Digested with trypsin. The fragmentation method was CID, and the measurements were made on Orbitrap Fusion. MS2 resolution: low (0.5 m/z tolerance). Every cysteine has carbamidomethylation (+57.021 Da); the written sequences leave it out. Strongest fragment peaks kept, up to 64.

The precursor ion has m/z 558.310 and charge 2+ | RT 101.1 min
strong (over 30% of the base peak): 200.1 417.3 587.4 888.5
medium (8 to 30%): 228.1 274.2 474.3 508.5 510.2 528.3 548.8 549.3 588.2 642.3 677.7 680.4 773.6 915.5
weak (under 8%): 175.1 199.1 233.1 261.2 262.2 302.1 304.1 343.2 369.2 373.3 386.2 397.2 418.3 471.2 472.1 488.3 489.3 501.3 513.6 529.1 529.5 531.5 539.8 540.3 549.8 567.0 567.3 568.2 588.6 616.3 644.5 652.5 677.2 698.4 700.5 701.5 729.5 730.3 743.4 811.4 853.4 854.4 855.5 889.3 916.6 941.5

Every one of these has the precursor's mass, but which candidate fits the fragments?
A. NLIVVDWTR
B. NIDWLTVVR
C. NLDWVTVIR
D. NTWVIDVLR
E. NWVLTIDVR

Candidate B. The matched b and y ions number 6 for A, 14 for B, 11 for C, 4 for D and 6 for E.

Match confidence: confident, 99%
Annotation: 175.1 -> y(1) | 274.2 -> y(2) | 373.3 -> y(3) | 474.3 -> y(4) | 587.4 -> y(5) | 773.6 -> y(6) | 888.5 -> y(7) | 228.1 -> b(2) | 343.2 -> b(3) | 642.3 -> b(5) | 743.4 -> b(6) | 941.5 -> b(8) | 200.1 -> a(2) | 549.3 -> parent-H2O^2+ | 588.2 -> y(5) 13C